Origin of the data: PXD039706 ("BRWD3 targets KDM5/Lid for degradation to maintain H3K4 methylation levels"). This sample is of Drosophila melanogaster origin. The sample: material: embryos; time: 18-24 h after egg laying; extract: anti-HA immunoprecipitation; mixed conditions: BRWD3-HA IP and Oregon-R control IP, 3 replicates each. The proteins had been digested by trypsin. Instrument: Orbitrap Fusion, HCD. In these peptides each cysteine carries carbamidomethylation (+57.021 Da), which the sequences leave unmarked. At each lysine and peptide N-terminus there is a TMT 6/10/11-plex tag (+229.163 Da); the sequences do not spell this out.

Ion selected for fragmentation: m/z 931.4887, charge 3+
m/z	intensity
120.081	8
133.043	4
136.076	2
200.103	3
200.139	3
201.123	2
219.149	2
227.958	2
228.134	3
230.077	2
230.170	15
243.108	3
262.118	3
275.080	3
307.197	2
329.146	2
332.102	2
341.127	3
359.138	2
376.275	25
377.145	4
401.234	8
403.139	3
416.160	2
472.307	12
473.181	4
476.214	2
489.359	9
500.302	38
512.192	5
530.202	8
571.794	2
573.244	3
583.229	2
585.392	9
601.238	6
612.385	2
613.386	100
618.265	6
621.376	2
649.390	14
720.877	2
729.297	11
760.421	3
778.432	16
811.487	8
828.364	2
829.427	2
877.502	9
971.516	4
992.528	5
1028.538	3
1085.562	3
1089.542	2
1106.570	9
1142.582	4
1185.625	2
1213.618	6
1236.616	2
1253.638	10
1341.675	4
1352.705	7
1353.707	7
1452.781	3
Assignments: 376.275 y1 +K; 489.359 y2 +L; 649.390 y3 +C; 778.432 y4 +E; 877.502 y5 +V; 992.528 y6 +D; 1106.570 y7 +N; 1253.638 y8 +F; 1352.705 y9 +V; 401.234 b2 +GN; 500.302 b3 +V; 613.386 b4 +I; 811.487 b6 +PT; 971.516 b7 +C; 1028.538 b8 +G; 1085.562 b9 +G; 1142.582 b10 +G; 1213.618 b11 +A; 1341.675 b12 +Q; 760.421 y4-H2O; 1089.542 y7-NH3; 1236.616 y8-NH3; 472.307 a3; 585.392 a4; 1185.625 a11; 200.103 internal-AQ; 200.139 internal-QV-CO; 228.134 internal-QV; 230.077 internal-ND; 243.108 internal-GGGA; 262.118 internal-FN; 275.080 internal-CGG; 329.146 internal-NDV; 332.102 internal-CGGG; 341.127 internal-PTC-H2O; 359.138 internal-PTC; 377.145 internal-FND; 416.160 internal-PTCG; 473.181 internal-PTCGG; 476.214 internal-VFND; 530.202 internal-PTCGGG; 120.081 F immonium; 133.043 C(cam) immonium; 230.170 whole tag; 1353.707 y9 M+1
Best candidate: GNVIPTCGGGAQVVFNDVECLK
Estimated probability: 99%
Other possibilities: none
Elemental formula: C115[13C]8H200N30[15N]2O37S2; Monoisotopic mass: 2791.4403 Da; Share of listed intensity explained: 87%; Cleavages seen: 19 of 21; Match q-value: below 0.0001; Organism: Drosophila melanogaster; Order taken from the database: G1-N2, P5-T6